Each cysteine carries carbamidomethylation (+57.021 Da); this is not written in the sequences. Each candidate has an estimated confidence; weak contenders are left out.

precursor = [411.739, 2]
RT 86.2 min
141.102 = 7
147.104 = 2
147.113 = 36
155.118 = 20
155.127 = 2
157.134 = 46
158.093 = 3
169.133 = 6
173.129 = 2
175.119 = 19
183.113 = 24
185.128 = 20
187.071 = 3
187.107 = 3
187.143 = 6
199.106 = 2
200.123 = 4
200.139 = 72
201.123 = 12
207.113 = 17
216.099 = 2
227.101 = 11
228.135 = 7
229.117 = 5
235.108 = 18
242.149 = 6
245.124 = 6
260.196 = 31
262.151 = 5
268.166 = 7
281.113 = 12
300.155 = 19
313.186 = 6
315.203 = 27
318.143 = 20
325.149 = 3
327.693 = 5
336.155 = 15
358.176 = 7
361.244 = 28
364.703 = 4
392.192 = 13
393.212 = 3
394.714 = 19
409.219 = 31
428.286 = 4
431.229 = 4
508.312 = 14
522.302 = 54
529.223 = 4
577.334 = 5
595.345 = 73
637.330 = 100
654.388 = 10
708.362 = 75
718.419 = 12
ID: NLSFTLK
Match confidence: 98%
Molecular formula: C38H63N9O11; Calculated monoisotopic mass: 821.4647 Da; Intensity explained: 31%; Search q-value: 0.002; Protein match: Probable ATP-binding protein YbiT (B9G79_01390, A0A1Z3N4B2); Protein positions: 337-343; Residues whose order the peaks leave open: N1-L2
Peak labels: y5 (595.345), a2 (200.139), y1 (147.113), y2 (260.196), y3 (361.244), internal-SFT-H2O (318.143), internal-SFT (336.155), y4 (508.312), b2 (228.135), y5-H2O (577.334)

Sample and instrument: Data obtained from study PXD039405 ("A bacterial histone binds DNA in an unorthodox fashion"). The sample: organism: Bdellovibrio bacteriovorus; material: cells; extract: whole cell extract; method: Q Exactive, HCD, 120 min gradient. Protein cleavage by trypsin. Dissociation method: HCD.